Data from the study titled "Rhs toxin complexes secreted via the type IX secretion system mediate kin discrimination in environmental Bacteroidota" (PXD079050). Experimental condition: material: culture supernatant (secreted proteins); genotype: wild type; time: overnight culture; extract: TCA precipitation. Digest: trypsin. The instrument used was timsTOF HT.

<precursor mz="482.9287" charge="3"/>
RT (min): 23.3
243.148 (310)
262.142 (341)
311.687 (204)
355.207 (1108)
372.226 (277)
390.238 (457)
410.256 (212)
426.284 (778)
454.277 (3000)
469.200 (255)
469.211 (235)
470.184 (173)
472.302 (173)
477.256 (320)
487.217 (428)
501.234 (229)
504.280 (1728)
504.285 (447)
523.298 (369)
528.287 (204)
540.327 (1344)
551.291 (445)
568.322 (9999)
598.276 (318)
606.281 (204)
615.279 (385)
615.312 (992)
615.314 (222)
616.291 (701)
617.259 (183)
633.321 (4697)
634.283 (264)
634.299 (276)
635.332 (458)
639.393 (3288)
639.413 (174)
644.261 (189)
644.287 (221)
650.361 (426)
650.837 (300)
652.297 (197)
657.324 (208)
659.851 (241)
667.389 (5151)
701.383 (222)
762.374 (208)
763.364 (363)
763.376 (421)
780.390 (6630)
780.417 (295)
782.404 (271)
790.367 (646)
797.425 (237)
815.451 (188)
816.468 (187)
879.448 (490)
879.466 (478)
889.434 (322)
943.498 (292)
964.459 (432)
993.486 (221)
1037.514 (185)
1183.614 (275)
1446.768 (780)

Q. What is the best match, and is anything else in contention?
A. RPTVNVFENKN(deam)K (fairly confident, 95%)

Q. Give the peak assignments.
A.
262.142,y2
390.238,y3
504.280,y4
633.321,y5
780.390,y6
879.466,y7
993.486,y8
355.207,b3
454.277,b4
568.322,b5
667.389,b6
943.498,b8
650.837,b11(2+)
372.226,y3-H2O
615.312,y5-H2O
616.291,y5-NH3
762.374,y6-H2O
763.364,y6-NH3
551.291,b5-NH3
650.361,b6-NH3
797.425,b7-NH3
426.284,a4
540.327,a5
639.393,a6
477.256,parent-NH3(3+)
1446.768,parent
487.217,int(ENKN(deam))

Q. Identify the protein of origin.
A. T9SS C-terminal target domain-containing protein (D1632_11050, A0A3M7LD22), residues 31 to 42; it is shared, with other genes numbering 1.